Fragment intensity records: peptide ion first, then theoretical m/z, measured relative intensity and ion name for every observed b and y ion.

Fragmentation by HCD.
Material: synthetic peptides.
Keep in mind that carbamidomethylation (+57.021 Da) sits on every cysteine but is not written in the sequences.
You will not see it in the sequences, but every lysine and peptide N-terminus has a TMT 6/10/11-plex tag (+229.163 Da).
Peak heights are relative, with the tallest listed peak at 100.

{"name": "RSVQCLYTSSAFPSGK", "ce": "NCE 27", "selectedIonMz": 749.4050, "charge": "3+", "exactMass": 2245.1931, "masses": [309.195,376.276,382.729,433.297,520.329,568.808,617.382,619.332,662.848,706.364,741.882,764.450,815.416,835.488,922.520,1009.552,1136.608], "heights": [37,9,13,8,13,15,100,17,11,33,77,27,68,8,7,6,3], "annotation": ["y4++","y1","y5++","y2","y3","b7++","y4","b8++","b9++","b10++","b11++","y5","b12++","y6","y7","y8","b7"]}

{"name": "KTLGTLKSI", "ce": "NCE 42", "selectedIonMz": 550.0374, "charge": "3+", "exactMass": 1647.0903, "masses": [132.102,219.134,294.218,344.742,345.242,401.284,429.794,480.318,480.818,531.342,536.860,576.392,587.428,688.476,689.476,715.489,790.524,801.560,847.545,858.581,959.629,960.629,1061.677,1072.713], "heights": [5,12,48,100,24,46,44,77,34,9,34,42,19,10,41,3,10,8,40,10,18,21,18,10], "annotation": ["y1","y2","b1++","b2++","y4++","b3++","b4++","b5++","y7++","y8++","b6++","y3","b1","b2","y4","b7++","y5","b3","y6","b4","b5","y7","y8","b6"]}

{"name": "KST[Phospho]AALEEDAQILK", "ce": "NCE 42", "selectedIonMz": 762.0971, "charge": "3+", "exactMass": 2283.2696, "masses": [294.218,337.734,365.755,376.276,401.273,428.241,463.759,489.360,499.278,555.820,587.428,602.444,620.341,674.460,730.502,742.376,801.540,916.567,1045.609,1174.652,1368.718], "heights": [7,9,3,100,5,6,6,99,15,6,15,37,4,3,11,6,15,6,3,2,3], "annotation": ["b1++","b2++","y4++","y1","y5++","b3++","b4++","y2","b5++","b6++","b1","y3","b7++","b2","y4","b9++","y5","y6","y7","y8","b8"]}

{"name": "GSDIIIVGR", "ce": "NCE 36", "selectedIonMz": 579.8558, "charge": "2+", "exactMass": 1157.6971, "masses": [175.119,232.140,287.192,331.209,374.224,444.293,489.251,557.377,602.335,670.461,715.419,785.488,828.503,872.520,927.571], "heights": [42,10,7,9,4,9,70,10,66,58,100,6,48,6,11], "annotation": ["y1","y2","b1","y3","b2","y4","b3","y5","b4","y6","b5","y7","b6","y8","b7"]}

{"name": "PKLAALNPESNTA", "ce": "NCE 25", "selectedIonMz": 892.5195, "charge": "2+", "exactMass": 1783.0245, "masses": [191.103,305.146,392.178,526.865,583.887,618.273,632.413,684.481,696.934,732.316,740.450,797.472,845.400,847.996,868.602,916.437,939.639,987.474,1052.723,1166.766,1392.861,1479.894], "heights": [2,2,2,7,36,53,5,3,55,11,41,60,2,100,10,2,8,2,19,49,6,4], "annotation": ["y2","y3","y4","b6++","b7++","y6","b8++","b2","b9++","y7","b10++","b11++","y8","b12++","b4","y9","b5","y10","b6","b7","b9","b10"]}

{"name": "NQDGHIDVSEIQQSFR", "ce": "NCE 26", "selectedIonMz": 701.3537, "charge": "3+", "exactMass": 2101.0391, "masses": [175.119,322.187,391.193,409.219,447.735,505.249,537.278,554.783,587.299,598.299,644.320,662.820,665.337,719.362,729.870,758.381,778.421,781.379,783.391,847.421,890.937,894.463,907.463,964.471,994.495,1009.490,1093.564,1108.558,1208.591,1321.675], "heights": [5,2,82,5,26,100,7,40,20,14,17,24,21,12,2,15,19,17,7,4,3,1,16,1,47,1,19,1,46,14], "annotation": ["y1","y2","b5++","y3","b6++","b7++","y4","b8++","b3","b9++","b4","b10++","y5","b11++","y12++","y13++","y6","b5","b12++","b13++","b14++","b6","y7","b15++","y8","b7","y9","b8","y10","y11"]}

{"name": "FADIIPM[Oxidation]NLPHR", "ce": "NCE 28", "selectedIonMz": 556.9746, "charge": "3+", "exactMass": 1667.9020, "masses": [175.119,392.200,409.231,440.727,497.269,522.315,563.303,636.358,676.387,783.393,789.471,880.446], "heights": [3,1,19,100,2,2,23,6,58,3,34,29], "annotation": ["y1","y6++","y3","y7++","y8++","y4","b3","y5","b4","y6","b5","y7"]}

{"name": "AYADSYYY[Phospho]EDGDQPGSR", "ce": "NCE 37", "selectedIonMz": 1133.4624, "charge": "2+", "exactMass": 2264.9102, "masses": [175.119,262.151,301.207,319.172,416.225,464.271,535.308,544.284,650.335,659.311,716.332,737.367,831.359,900.430,960.402,1063.493,1203.431,1306.523,1366.495,1435.566,1529.558,1550.593,1616.590,1722.641,1731.617,1802.654,1850.700], "heights": [16,4,50,3,45,36,18,100,70,3,68,19,7,18,4,15,3,4,3,2,2,8,8,7,2,2,2], "annotation": ["y1","y2","b1","y3","y4","b2","b3","y5","b4","y6","y7","b5","y8","b6","y9","b7","y10","b8","y11","b9","y12","b10","y13","b12","y14","y15","b13"]}

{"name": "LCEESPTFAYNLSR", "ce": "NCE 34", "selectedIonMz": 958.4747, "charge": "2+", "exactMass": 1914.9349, "masses": [175.119,262.151,343.254,375.235,489.278,503.285,632.328,652.341,723.378,761.370,848.402,870.447,971.495,1046.503,1068.547,1155.579,1193.571,1264.608,1284.622,1413.664,1427.671,1541.714,1573.695,1741.830], "heights": [53,16,100,13,19,40,48,15,19,84,83,13,6,28,65,65,27,32,33,23,12,8,36,7], "annotation": ["y1","y2","b1","y3","y4","b2","b3","y5","y6","b4","b5","y7","y8","b7","y9","y10","b8","b9","y11","y12","b10","b11","y13","b13"]}

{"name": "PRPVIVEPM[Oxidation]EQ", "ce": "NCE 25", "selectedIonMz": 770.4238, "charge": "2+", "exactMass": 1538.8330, "masses": [147.076,276.119,423.154,446.303,483.324,510.824,520.207,559.350,632.868,649.250,679.445,697.389,792.529,891.598,1020.640,1264.729], "heights": [15,6,4,5,5,16,77,9,19,5,6,54,10,20,100,5], "annotation": ["y1","y2","y3","b6++","b2","b7++","y4","b8++","b9++","y5","b4","b10++","b5","b6","b7","b9"]}

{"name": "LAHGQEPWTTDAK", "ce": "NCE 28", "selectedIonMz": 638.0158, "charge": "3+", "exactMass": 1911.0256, "masses": [276.179,304.690,332.197,343.254,368.719,376.276,382.721,414.291,433.240,447.313,475.761,481.766,524.287,551.350,562.340,574.806,588.809,608.372,625.330,663.387,675.854,733.367,736.430,749.878,764.435,768.886,865.473,950.514,1047.567,1148.605,1176.610], "heights": [2,5,2,4,41,24,2,10,100,47,3,67,74,22,44,30,5,11,21,78,4,21,22,2,79,4,85,18,41,2,4], "annotation": ["b3++","b4++","y4++","b1","b5++","y1","y5++","b2","b6++","y2","y6++","b7++","y7++","b3","y3","b8++","y8++","b4","b9++","y4","b10++","b11++","b5","y11++","y5","b12++","b6","y6","y7","b8","y8"]}

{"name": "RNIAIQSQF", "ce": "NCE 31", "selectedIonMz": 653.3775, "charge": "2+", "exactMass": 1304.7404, "masses": [166.086,294.145,342.721,381.177,386.271,399.263,463.293,500.314,506.809,509.235,570.838,613.398,622.320,684.435,797.519,925.578,1012.610,1140.669], "heights": [7,9,12,9,5,17,67,5,42,5,100,8,2,25,42,49,26,8], "annotation": ["y1","y2","b4++","y3","b1","b5++","b6++","b2","b7++","y4","b8++","b3","y5","b4","b5","b6","b7","b8"]}

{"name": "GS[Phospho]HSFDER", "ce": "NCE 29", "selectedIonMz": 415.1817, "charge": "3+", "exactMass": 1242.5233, "masses": [175.119,283.632,287.192,296.128,304.162,327.148,339.644,419.188,470.692,566.257,653.289], "heights": [27,2,4,18,100,4,8,33,7,41,57], "annotation": ["y1","y4++","b1","b3++","y2","y5++","b4++","y3","b6++","y4","y5"]}